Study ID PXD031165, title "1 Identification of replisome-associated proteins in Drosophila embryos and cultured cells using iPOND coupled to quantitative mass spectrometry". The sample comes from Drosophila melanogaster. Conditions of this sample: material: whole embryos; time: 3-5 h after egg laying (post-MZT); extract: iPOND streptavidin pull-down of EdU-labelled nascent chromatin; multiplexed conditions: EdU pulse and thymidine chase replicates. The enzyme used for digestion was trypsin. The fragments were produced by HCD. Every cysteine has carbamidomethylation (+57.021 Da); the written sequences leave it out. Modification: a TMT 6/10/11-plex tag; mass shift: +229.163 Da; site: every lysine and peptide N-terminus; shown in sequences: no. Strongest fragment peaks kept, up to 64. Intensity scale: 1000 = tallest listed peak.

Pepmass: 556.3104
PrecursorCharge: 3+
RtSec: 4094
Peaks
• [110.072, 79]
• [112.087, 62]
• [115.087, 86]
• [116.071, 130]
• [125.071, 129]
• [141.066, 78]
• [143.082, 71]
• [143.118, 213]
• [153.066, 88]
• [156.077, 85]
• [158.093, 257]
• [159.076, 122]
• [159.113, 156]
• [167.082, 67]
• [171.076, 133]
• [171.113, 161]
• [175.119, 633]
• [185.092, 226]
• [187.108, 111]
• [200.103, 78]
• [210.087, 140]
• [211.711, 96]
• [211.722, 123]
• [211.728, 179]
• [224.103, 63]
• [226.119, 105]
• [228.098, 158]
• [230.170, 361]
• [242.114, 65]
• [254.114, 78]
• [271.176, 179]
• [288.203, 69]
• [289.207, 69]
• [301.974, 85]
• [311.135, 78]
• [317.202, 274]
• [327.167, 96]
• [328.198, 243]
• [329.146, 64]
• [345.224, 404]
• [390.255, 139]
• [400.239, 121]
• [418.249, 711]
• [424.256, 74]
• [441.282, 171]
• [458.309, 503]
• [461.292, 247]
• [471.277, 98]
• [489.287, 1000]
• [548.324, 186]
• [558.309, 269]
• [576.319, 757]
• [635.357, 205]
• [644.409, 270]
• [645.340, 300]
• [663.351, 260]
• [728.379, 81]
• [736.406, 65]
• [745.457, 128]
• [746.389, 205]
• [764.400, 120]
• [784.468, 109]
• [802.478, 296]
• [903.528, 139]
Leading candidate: STASSTTGTSVLGIR (0.99)
Calculated mass: 1665.9100 Da
Cleavages seen: 13 of 14
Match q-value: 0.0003
Taxon: Drosophila melanogaster
Precursor neutral mass: 1665.909 Da
Fragment ions: 112.09 Imm-R-NH3 | 141.07 int. AS-H2O | 143.12 int. LG-CO | 158.09 y1-NH3 | 159.08 int. AS | 159.11 int. SV-CO | 171.11 int. LG | 175.12 y1 | 187.11 int. SV | 230.17 whole tag | 271.18 y2-NH3 | 288.20 y2 | 289.21 a1 | 317.20 b1 | 328.20 y3-NH3 | 345.22 y3 | 390.26 a2 | 400.24 b2-H2O | 418.25 b2 | 441.28 y4-NH3 | 458.31 y4 | 461.29 a3 | 471.28 b3-H2O | 489.29 b3 | 548.32 a4 | 558.31 b4-H2O | 576.32 b4 | 635.36 a5 | 644.41 y6 | 645.34 b5-H2O | 663.35 b5 | 736.41 a6 | 745.46 y7 | 746.39 b6-H2O | 764.40 b6 | 784.47 y8-H2O | 802.48 y8 | 903.53 y9